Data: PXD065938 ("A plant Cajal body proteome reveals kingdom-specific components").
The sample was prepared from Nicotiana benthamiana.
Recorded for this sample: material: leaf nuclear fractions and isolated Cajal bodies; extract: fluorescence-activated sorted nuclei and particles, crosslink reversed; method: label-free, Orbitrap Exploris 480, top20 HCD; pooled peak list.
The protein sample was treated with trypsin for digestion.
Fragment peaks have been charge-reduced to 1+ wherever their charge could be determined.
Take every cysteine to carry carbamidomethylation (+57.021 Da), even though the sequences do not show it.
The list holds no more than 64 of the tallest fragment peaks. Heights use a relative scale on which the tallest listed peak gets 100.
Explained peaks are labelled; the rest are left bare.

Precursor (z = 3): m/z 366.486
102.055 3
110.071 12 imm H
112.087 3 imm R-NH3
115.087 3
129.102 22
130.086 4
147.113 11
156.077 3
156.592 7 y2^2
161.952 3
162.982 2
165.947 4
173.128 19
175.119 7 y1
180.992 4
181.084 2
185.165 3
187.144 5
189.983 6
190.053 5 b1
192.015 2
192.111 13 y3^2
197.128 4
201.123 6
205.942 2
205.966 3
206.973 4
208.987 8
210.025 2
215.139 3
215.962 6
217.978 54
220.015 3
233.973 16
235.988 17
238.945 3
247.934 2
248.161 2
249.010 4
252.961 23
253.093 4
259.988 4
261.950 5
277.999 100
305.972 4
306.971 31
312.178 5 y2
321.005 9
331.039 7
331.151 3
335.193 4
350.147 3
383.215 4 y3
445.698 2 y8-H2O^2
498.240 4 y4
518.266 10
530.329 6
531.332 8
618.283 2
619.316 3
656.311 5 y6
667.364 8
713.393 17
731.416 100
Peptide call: (ac)-M(ox)DHSADAHR (very likely)
Mods: acetylation on the N-terminus and oxidation on M1
Calculated monoisotopic mass: 1096.4356 Da
Share of listed intensity explained: 10%
Bonds covered: 6 of 8
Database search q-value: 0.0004
Order not fixed by the main ion series: D2-H3, S4-A5